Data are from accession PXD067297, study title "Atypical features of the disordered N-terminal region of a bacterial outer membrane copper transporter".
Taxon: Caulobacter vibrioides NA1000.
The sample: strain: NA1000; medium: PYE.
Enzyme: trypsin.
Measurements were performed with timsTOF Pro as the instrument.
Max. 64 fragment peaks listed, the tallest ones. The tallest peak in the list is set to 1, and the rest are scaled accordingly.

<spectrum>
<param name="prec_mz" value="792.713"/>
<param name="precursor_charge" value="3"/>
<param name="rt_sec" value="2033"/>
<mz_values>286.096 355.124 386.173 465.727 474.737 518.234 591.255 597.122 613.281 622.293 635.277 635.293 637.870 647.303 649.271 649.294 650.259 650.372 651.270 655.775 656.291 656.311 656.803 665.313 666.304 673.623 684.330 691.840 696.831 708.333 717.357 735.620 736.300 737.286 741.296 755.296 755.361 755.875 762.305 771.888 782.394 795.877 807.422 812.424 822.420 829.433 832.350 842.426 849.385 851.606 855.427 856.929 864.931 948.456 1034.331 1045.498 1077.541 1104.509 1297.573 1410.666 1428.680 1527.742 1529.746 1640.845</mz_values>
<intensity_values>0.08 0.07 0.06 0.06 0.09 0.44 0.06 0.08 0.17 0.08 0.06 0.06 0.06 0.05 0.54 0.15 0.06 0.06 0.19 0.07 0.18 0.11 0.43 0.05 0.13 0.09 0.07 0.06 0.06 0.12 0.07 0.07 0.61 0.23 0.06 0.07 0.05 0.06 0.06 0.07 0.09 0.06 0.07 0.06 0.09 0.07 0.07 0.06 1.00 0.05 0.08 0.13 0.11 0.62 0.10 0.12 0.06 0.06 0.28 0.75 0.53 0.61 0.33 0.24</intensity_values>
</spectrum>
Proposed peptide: LSQMQTHISDTSVVLSMDNNR
Chance of being right: 90%
Share of listed intensity explained: 61%
Bond coverage: 6 of 20
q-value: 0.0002
Peptide ends: one end was not made by the enzyme
Annotated peaks:
- 386.17: y_3-NH3
- 465.73: y_8-H2O 2+
- 474.74: y_8 2+
- 518.23: y_4
- 613.28: b_11-NH3 2+
- 649.27: y_5
- 656.31: b_12-H2O 2+
- 656.80: b_12-NH3 2+
- 665.31: b_12 2+
- 736.30: y_6
- 755.36: b_14-H2O 2+
- 755.88: b_14-NH3 2+
- 832.35: y_7-NH3
- 849.39: y_7
- 855.43: b_16-H2O 2+
- 948.46: y_8
- 1410.67: b_13-H2O
- 1428.68: b_13
- 1527.74: b_14
- 1640.85: b_15